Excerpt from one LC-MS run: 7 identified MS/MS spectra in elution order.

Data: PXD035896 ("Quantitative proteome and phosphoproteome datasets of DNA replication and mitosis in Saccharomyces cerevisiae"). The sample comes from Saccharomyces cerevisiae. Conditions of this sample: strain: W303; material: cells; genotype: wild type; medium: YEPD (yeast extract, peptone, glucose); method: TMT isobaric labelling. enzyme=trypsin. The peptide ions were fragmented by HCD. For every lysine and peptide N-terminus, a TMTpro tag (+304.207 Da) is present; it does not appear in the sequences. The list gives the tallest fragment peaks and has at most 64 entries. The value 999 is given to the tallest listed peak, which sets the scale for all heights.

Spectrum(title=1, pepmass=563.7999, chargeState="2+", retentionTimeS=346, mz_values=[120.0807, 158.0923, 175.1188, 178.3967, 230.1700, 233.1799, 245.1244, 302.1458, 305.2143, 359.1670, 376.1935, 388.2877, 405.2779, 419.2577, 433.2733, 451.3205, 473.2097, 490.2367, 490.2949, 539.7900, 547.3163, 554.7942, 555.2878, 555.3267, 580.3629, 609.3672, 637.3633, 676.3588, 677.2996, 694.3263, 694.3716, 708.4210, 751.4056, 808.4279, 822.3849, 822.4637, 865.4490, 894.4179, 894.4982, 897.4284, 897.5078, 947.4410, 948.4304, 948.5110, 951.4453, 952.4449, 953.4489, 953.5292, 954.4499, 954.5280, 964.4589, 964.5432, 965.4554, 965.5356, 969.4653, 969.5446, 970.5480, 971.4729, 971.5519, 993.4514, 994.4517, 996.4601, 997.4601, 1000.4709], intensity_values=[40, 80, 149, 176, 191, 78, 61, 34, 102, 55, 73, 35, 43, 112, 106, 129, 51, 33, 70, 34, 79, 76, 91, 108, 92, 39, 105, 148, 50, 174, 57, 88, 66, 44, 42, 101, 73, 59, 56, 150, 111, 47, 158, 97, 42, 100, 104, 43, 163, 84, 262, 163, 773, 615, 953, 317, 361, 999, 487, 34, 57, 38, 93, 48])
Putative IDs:
#1 QGFNGGSR - firm
PTMs: only the fixed ones
Error: +0.1 ppm
Explained intensity: 17%
Species: Saccharomyces cerevisiae
Fragment matches: 120.08 [imm(F)], 158.09 [y(1)-NH3], 175.12 [y(1)], 245.12 [y(2)-NH3], 302.15 [y(3)-NH3], 305.21 [cleaved tag], 359.17 [y(4)-NH3], 376.19 [y(4)], 405.28 [a(1)], 433.27 [b(1)], 473.21 [y(5)-NH3], 490.24 [y(5)], 490.29 [b(2)], 554.79 [p-H2O²⁺], 555.29 [p-NH3²⁺], 609.37 [a(3)], 637.36 [b(3)], 677.30 [y(7)-NH3], 694.33 [y(7)], 751.41 [b(4)], 808.43 [b(5)], 865.45 [b(6)]

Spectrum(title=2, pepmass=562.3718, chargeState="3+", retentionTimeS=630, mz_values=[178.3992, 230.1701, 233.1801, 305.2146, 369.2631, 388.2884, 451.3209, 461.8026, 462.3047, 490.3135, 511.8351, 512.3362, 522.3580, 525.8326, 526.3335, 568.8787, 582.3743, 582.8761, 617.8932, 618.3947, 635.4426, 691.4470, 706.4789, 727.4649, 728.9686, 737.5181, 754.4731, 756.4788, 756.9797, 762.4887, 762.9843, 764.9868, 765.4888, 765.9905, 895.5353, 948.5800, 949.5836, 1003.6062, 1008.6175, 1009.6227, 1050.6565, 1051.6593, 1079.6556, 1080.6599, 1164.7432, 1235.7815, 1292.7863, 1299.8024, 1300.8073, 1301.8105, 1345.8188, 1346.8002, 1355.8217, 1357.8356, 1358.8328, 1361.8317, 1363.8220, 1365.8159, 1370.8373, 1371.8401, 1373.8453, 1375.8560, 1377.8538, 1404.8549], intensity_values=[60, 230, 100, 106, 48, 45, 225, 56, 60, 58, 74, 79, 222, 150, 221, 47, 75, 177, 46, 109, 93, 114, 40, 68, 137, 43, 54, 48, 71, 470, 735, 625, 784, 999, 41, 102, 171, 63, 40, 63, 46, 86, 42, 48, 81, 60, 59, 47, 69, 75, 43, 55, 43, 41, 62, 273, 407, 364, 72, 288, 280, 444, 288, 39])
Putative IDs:
#1 KGQGAIAK - good
PTMs: only the fixed ones
Error: +7.0 ppm
Explained intensity: 13%
Species: Saccharomyces cerevisiae
Fragment matches: 305.21 [cleaved tag], 369.26 [b(1)²⁺], 451.32 [y(1)], 461.80 [b(3)²⁺], 462.30 [b(3)²⁺ isotope], 490.31 [b(4)²⁺], 522.36 [y(2)], 525.83 [b(5)²⁺], 582.37 [b(6)²⁺], 617.89 [b(7)²⁺], 635.44 [y(3)], 706.48 [y(4)], 737.52 [b(1)], 948.58 [y(7)], 1050.66 [b(5)]

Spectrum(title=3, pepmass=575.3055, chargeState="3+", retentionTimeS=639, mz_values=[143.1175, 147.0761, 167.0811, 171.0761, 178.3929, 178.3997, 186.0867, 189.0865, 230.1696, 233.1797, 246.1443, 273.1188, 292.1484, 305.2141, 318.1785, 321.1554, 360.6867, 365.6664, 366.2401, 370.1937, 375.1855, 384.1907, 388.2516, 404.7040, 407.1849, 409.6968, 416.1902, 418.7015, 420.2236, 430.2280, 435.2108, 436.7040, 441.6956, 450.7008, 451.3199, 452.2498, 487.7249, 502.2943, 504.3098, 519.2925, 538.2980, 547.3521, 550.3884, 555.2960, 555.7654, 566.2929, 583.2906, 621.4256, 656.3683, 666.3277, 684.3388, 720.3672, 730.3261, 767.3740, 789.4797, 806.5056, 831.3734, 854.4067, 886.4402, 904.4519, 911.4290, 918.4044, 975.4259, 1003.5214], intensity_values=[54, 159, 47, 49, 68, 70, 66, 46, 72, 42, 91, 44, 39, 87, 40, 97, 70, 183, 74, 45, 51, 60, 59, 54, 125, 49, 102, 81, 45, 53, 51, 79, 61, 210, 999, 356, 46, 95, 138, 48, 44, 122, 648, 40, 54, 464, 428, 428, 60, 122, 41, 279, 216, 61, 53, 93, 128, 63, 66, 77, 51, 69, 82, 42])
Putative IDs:
#1 M(+15.99)MM(+15.99)TSGQAVK - good
PTMs: oxidation on M1 and oxidation on M3
Error: -1.0 ppm
Explained intensity: 53%
Fragment matches: 171.08 [internal-TS-H2O], 186.09 [internal-GQ], 189.09 [internal-TS], 273.12 [internal-SGQ], 305.21 [cleaved tag], 451.32 [y(1)], 452.25 [b(1)], 519.29 [b(2)-CH4SO], 550.39 [y(2)], 555.30 [a(2)], 583.29 [b(2)], 621.43 [y(3)], 666.33 [b(3)-CH4SO], 730.33 [b(3)], 767.37 [b(4)-CH4SO], 789.48 [y(5)-NH3], 806.51 [y(5)], 831.37 [b(4)], 854.41 [b(5)-CH4SO], 911.43 [b(6)-CH4SO], 918.40 [b(5)], 975.43 [b(6)]

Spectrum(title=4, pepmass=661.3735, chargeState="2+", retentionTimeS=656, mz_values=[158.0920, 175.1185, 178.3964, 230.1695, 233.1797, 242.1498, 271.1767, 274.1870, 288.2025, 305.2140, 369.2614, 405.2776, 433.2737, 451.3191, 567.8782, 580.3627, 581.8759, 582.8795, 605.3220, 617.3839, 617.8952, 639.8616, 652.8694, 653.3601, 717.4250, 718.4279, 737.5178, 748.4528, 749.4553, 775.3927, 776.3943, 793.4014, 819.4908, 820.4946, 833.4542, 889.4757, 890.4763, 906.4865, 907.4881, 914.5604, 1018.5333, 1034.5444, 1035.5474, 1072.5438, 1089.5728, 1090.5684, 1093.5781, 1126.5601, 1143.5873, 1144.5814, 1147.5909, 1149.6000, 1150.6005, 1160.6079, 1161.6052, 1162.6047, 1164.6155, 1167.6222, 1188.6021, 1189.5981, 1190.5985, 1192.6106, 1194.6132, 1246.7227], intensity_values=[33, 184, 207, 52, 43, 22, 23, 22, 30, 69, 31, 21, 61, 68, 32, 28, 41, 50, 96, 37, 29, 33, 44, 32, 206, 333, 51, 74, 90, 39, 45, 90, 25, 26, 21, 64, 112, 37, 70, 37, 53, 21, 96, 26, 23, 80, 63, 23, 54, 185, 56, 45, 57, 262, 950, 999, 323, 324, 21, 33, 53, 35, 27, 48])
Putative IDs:
#1 QGDTSIQIR - good
PTMs: only the fixed ones
Error: +0.2 ppm
Explained intensity: 15%
Species: Saccharomyces cerevisiae
Fragment matches: 158.09 [y(1)-NH3], 175.12 [y(1)], 271.18 [y(2)-NH3], 288.20 [y(2)], 305.21 [cleaved tag], 405.28 [a(1)], 433.27 [b(1)], 605.32 [b(3)], 717.43 [y(6)], 775.39 [b(5)-H2O], 793.40 [b(5)], 889.48 [y(8)], 906.49 [b(6)], 1034.54 [b(7)]

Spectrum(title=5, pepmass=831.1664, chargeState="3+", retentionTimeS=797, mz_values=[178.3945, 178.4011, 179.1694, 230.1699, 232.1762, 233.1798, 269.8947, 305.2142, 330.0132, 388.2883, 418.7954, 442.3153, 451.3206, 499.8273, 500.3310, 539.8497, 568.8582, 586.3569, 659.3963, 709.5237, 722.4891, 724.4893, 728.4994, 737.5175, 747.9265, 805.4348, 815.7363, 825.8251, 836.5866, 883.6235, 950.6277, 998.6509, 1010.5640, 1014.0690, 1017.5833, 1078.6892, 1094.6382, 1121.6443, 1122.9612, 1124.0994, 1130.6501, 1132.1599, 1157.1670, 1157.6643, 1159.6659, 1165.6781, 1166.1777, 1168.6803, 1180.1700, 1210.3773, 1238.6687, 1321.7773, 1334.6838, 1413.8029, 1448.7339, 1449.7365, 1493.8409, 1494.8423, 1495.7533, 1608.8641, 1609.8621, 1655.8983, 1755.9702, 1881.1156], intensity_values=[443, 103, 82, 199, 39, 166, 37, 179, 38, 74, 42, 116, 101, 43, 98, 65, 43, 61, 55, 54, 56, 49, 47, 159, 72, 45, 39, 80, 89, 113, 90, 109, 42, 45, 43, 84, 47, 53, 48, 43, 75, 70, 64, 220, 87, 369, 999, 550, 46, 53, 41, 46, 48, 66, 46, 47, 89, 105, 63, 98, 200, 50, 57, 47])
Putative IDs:
#1 KVNQGWGDDKK - firm
PTMs: only the fixed ones
Error: +2.9 ppm
Explained intensity: 24%
Species: Saccharomyces cerevisiae
Fragment matches: 305.21 [cleaved tag], 418.80 [b(2)²⁺], 442.32 [y(2)²⁺], 451.32 [y(1)], 499.83 [y(3)²⁺], 539.85 [b(4)²⁺], 709.52 [a(1)], 737.52 [b(1)], 836.59 [b(2)], 883.62 [y(2)], 950.63 [b(3)], 998.65 [y(3)], 1078.69 [b(4)], 1321.78 [b(6)], 1413.80 [y(7)], 1493.84 [b(8)], 1494.84 [b(8) isotope], 1608.86 [b(9)], 1655.90 [y(9)]

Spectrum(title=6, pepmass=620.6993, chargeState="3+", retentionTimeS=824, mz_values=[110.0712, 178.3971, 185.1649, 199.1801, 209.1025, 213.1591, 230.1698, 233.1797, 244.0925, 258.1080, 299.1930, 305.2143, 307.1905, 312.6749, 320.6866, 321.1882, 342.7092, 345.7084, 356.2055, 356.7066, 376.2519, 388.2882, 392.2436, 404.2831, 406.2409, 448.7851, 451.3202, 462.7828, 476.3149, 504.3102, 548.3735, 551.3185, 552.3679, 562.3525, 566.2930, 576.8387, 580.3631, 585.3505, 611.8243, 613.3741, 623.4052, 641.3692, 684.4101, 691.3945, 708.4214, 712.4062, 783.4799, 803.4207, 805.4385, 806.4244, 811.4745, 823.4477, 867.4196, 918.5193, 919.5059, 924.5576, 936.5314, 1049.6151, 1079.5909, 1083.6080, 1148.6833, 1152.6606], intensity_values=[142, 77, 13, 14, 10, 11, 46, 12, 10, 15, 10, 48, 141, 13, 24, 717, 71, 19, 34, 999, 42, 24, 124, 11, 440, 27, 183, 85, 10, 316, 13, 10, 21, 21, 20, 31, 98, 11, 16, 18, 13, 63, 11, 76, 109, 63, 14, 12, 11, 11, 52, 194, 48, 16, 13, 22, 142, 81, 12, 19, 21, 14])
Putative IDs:
#1 AQHAVILDQEK - firm
PTMs: only the fixed ones
Error: -0.1 ppm
Explained intensity: 84%
Fragment matches: 110.07 [imm(H)], 185.16 [internal-VI-CO], 209.10 [internal-HA], 213.16 [internal-VI], 244.09 [internal-DQ], 258.11 [internal-QE], 305.21 [cleaved tag], 312.67 [b(3)-NH3²⁺], 321.19 [b(3)²⁺], 345.71 [y(3)-H2O²⁺], 356.71 [b(4)²⁺], 376.25 [b(1)], 406.24 [b(5)²⁺], 451.32 [y(1)], 462.78 [b(6)²⁺], 476.31 [a(2)], 504.31 [b(2)], 562.35 [y(2)-H2O], 576.84 [b(8)²⁺], 580.36 [y(2)], 613.37 [a(3)], 641.37 [b(3)], 684.41 [a(4)], 691.39 [y(3)-NH3], 708.42 [y(3)], 712.41 [b(4)], 783.48 [a(5)], 805.44 [y(4)-H2O], 806.42 [y(4)-NH3], 811.47 [b(5)], 823.45 [y(4)], 918.52 [y(5)-H2O], 919.51 [y(5)-NH3], 924.56 [b(6)], 936.53 [y(5)], 1049.62 [y(6)], 1148.68 [y(7)], 1152.66 [b(8)]

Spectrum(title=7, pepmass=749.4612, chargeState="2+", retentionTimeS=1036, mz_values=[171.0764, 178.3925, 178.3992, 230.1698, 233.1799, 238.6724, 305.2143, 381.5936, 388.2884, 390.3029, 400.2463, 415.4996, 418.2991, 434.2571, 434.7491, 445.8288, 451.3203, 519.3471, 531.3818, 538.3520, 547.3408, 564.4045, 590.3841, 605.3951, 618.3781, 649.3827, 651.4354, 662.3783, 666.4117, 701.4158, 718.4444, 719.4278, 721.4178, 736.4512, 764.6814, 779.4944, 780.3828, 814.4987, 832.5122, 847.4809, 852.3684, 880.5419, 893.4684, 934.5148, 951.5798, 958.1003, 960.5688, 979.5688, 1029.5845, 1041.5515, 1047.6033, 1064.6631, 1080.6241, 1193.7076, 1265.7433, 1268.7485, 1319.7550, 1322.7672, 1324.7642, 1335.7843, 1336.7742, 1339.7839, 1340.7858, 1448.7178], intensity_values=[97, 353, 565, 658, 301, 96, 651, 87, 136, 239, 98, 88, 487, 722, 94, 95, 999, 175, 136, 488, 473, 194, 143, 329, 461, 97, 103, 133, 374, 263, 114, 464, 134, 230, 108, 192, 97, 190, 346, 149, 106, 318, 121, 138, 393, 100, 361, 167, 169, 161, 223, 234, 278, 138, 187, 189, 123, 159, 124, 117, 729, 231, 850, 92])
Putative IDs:
#1 ITAQESIK - firm
PTMs: only the fixed ones
Error: +1.3 ppm
Explained intensity: 27%
Species: Saccharomyces cerevisiae
Fragment matches: 305.21 [cleaved tag], 390.30 [a(1)], 418.30 [b(1)], 451.32 [y(1)], 519.35 [b(2)], 564.40 [y(2)], 590.38 [b(3)], 651.44 [y(3)], 701.42 [b(4)-NH3], 718.44 [b(4)], 847.48 [b(5)], 934.51 [b(6)], 979.57 [y(6)], 1029.58 [b(7)-H2O], 1047.60 [b(7)], 1080.62 [y(7)]